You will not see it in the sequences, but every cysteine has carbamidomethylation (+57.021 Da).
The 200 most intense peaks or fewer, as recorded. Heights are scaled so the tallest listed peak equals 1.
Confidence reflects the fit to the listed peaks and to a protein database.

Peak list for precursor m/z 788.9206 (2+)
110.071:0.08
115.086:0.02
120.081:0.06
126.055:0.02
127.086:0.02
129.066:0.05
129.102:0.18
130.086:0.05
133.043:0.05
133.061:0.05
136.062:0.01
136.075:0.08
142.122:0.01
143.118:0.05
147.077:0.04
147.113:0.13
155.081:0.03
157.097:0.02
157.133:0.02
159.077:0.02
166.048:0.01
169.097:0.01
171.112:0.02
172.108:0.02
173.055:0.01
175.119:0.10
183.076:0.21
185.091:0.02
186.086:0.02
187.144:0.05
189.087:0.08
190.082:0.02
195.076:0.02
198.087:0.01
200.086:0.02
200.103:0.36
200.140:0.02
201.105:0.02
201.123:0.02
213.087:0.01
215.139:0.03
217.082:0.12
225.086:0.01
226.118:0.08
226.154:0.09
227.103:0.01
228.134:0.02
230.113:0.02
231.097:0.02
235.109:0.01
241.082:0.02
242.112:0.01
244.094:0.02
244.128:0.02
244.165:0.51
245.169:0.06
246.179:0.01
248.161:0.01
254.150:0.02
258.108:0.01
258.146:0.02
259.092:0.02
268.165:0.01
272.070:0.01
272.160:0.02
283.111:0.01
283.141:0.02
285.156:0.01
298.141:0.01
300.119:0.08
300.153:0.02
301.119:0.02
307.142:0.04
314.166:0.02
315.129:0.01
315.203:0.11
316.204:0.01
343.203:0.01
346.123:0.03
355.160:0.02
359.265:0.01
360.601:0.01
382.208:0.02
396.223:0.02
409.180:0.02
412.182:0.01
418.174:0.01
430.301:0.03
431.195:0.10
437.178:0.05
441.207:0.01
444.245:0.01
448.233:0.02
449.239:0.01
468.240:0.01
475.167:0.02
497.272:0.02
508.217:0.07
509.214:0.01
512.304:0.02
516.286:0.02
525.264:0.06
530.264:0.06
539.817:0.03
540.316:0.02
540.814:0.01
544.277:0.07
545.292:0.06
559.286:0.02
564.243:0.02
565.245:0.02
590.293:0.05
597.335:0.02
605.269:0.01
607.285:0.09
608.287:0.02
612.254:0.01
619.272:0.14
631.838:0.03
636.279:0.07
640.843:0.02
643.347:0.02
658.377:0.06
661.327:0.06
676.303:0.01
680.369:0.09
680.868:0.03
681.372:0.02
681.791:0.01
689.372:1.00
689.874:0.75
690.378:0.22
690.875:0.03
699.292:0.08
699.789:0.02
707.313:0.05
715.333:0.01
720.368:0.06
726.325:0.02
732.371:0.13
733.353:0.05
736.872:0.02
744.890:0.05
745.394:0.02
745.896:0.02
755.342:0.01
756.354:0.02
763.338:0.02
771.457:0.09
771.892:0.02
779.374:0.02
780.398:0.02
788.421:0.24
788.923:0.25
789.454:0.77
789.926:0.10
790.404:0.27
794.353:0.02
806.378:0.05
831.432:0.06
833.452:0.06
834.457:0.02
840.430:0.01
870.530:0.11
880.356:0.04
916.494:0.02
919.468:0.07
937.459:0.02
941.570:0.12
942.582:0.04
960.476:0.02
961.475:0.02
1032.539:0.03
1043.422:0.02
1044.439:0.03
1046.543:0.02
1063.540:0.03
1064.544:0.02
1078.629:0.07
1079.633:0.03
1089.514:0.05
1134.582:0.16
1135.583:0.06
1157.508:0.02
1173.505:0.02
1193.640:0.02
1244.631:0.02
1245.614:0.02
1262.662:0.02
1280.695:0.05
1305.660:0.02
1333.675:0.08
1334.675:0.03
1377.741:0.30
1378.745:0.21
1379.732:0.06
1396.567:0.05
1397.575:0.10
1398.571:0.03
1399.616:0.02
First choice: AQPSDHAVLLTEAPK
Match probability: 99%
Close rivals: none in contention
PTMs: none
Mass error: +0.6 ppm
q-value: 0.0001
Order not shown by the fragments: A1-Q2
Explained peaks:
immonium H 110.071
y1-H2O 129.102
y1-NH3 130.086
int AV-CO 143.118
y1 147.113
int PS-CO 157.097
int AP 169.097
int AV 171.112
a2 172.108
b2-NH3 183.076
int PS 185.091
int LT-CO 187.144
b2 200.103
b2 13C 201.105
int TE-H2O 213.087
int LT 215.139
int QP 226.118
y2-H2O 226.154
int TE 231.097
y2 244.165
y2 13C 245.169
int EAP 298.141
int PSD 300.119
int PSD 13C 301.119
y3 315.203
y3 13C 316.204
int PSDH 437.178
y4 444.245
int PSDHA 508.217
y10 2+ 539.817
y10 2+ 13C 540.316
y10 2+ 13C2 540.814
y5 545.292
y11 2+ 597.335
int PSDHAV 607.285
int PSDHAV 13C 608.287
y12-H2O 2+ 631.838
b6 636.279
y12 2+ 640.843
y6 658.377
y13-H2O 2+ 680.369
y13-H2O 2+ 13C 680.868
y13-H2O 2+ 13C2 681.372
y13 2+ 689.372
y13 2+ 13C 689.874
y13 2+ 13C2 690.378
y13 2+ 13C3 690.875
b7 707.313
y14-NH3 2+ 744.890
y14-NH3 2+ 13C 745.394
y14-NH3 2+ 13C2 745.896
y7 771.457
prec-NH3 2+ 780.398
prec 2+ 788.923
b8 806.378
y8 870.530
b9 919.468
y9 941.570
y9 13C 942.582
b10 1032.539
y10 1078.629
y10 13C 1079.633
y11 1193.640
b12-H2O 1244.631
b12-NH3 1245.614
y12 1280.695
b13 1333.675
b13 13C 1334.675
y13 1377.741
y13 13C 1378.745

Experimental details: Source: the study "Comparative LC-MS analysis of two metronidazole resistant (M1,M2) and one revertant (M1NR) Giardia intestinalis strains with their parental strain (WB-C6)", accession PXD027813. Source organism: Giardia lamblia ATCC 50803. Sample details: material: trophozoite cells; medium: TYI-S-33; strain: WB-C6; genotype: parental, metronidazole sensitive. Cleavage enzyme: trypsin. Acquisition: HCD on Q Exactive Plus.